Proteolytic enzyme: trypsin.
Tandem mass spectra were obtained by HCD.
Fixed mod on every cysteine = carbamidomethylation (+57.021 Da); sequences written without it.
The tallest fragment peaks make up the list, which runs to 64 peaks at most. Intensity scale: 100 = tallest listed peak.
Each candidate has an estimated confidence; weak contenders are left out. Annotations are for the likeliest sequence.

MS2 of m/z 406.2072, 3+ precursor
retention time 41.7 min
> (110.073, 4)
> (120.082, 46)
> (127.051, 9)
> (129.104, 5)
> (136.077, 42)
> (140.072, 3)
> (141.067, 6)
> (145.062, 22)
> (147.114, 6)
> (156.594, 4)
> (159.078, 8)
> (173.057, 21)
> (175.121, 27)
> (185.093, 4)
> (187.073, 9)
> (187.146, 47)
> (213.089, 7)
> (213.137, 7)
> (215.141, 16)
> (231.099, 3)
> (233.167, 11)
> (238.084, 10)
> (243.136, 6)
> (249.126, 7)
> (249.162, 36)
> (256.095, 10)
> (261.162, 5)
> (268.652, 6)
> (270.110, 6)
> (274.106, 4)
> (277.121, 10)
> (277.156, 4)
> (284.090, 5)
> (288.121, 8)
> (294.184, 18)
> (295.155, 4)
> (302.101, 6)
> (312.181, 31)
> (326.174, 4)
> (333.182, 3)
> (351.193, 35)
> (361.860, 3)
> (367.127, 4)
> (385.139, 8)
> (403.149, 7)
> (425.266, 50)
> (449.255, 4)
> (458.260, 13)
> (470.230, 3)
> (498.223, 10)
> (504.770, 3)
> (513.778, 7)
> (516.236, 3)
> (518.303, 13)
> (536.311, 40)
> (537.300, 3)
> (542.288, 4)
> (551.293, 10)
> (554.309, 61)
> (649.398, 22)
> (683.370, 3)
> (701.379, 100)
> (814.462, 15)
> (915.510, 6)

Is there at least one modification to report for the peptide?
Yes. To be listed: deamidation on N1.

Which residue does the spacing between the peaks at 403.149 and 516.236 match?
The spacing of 113.087 matches leucine or isoleucine (L/I), whose residue mass is 113.084.

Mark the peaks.
- y_1+, 175.121
- y_2+, 312.181
- y_2++, 156.594
- y_3+, 425.266
- y_3++, 213.137
- y_4+, 554.309
- y_5+, 701.379
- y_5++, 351.193
- y_6+, 814.462
- y_7+, 915.510
- y_7++, 458.260
- y_9++, 551.293
- b_2+, 173.057
- b_3+, 302.101
- b_4+, 403.149
- b_5+, 516.236
- y_2-NH3+, 295.155
- y_4-H2O++, 268.652
- y_5-H2O+, 683.370
- y_7-H2O++, 449.255
- y_8-H2O++, 513.778
- y_9-H2O++, 542.288
- b_3-H2O+, 284.090
- b_4-H2O+, 385.139
- b_5-H2O+, 498.223
- a_2+, 145.062
- a_3+, 274.106
- internal GE-CO, 159.078
- internal GE, 187.073
- internal TL-CO, 187.146
- internal ET-H2O, 213.089
- internal TL, 215.141
- internal ET, 231.099
- internal LF-CO, 233.167
- internal EL, 243.136
- internal FE-CO, 249.126
- internal LF, 261.162
- internal GET-H2O, 270.110
- internal FE, 277.121
- internal GET, 288.121
- imm. H, 110.073
- imm. F, 120.082

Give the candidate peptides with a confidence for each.
N[+0.9840]GETLFELHR [0.99]

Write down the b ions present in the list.
b2, b3, b4 and b5.